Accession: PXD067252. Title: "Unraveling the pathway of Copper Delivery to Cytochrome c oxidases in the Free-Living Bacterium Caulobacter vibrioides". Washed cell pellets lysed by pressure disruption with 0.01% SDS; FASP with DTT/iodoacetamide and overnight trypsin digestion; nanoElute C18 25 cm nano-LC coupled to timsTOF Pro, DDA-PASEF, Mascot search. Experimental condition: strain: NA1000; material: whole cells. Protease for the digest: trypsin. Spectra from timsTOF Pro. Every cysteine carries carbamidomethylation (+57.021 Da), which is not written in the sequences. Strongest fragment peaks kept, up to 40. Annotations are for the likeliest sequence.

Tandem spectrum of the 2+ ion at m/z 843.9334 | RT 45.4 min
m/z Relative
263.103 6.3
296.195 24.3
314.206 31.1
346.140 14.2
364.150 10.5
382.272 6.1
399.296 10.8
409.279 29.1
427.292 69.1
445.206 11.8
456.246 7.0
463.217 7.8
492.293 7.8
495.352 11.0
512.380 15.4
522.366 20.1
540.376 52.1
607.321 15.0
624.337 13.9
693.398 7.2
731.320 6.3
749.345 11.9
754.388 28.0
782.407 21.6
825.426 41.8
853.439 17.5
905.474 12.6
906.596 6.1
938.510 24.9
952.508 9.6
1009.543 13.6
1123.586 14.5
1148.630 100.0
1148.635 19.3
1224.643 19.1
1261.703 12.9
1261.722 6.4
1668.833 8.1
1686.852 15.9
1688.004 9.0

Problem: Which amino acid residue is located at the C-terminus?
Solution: R, that is, arginine.

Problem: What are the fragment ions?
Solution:
ion	m/z
b2	263.10
b3-H2O	346.14
b3	364.15
b4-H2O	445.21
b4	463.22
y4	492.29
y5	607.32
b7	749.35
y6	754.39
y7	825.43
y8	938.51
y9	1009.54
y10	1123.59
y11	1224.64
p	1686.85

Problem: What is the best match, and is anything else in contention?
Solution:
1) FDTVTNALAFDAFVR [high]
Probably mixed in: LSLLLPVVAGTPAPDPK [z=2] - b3 314.21, b4 427.29, y4 456.25, b5 540.38, y6 624.34, y8 782.41, y9 853.44, b9 906.60, y10 952.51, y12 1148.63, y13 1261.72